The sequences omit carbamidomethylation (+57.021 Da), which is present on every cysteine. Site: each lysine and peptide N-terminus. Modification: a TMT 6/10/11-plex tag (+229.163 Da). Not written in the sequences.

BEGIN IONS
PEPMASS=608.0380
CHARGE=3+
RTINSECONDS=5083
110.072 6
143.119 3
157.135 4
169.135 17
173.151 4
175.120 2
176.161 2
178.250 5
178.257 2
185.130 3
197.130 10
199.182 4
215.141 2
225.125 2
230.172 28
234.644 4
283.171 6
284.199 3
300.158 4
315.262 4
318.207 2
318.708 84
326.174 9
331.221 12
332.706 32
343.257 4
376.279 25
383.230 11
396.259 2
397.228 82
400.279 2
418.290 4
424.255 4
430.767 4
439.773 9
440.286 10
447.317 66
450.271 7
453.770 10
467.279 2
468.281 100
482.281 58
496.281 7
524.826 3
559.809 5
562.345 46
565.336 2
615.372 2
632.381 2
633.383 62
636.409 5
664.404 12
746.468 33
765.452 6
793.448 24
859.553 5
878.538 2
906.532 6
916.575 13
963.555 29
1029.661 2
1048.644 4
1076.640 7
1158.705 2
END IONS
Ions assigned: 376.279 = y1 +K, 447.317 = y2 +A, 562.345 = y3 +D, 633.383 = y4 +A, 746.468 = y5 +I, 859.553 = y6 +I, 916.575 = y7 +G, 1029.661 = y8 +I, 1158.705 = y9 +E, 331.221 = b1 +T, 468.281 = b2 +H, 234.644 = b2^2, 565.336 = b3 +P, 283.171 = b3^2, 664.404 = b4 +V, 332.706 = b4^2, 793.448 = b5 +E, 397.228 = b5^2, 906.532 = b6 +I, 453.770 = b6^2, 963.555 = b7 +G, 482.281 = b7^2, 1076.640 = b8 +I, 615.372 = y4-H2O, 450.271 = b2-H2O, 440.286 = a2, 636.409 = a4, 765.452 = a5, 878.538 = a6, 1048.644 = a8, 157.135 = int(IA-CO), 169.135 = int(PV-CO), 185.130 = int(IA), 197.130 = int(PV), 284.199 = int(IGI), 300.158 = int(EIG), 326.174 = int(PVE), 496.281 = int(PVEIG), 110.072 = immonium H, 230.172 = tag ion
Call: THPVEIGIIADAK, probability 0.99
Precursor mass error: +8.5 ppm
Explained intensity: 82%
Cleavages seen: 12 of 12
Source protein: Sulfoacetaldehyde acetyltransferase (Dhaf_4634, B8FXN4)
Measured neutral mass: 1821.092 Da
Stretches of unproven order: none

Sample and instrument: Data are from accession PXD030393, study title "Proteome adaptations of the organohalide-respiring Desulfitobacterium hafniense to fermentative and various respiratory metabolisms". The biological material was derived from Desulfitobacterium hafniense DCB-2. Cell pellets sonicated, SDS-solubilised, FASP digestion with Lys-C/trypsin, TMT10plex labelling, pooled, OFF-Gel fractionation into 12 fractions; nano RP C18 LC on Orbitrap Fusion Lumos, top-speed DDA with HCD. Sample details: strain: DCB-2; material: cells; extract: OFF-Gel peptide fraction; fraction: 05. Cleaved with trypsin. Data were collected with HCD fragmentation on Orbitrap Fusion Lumos.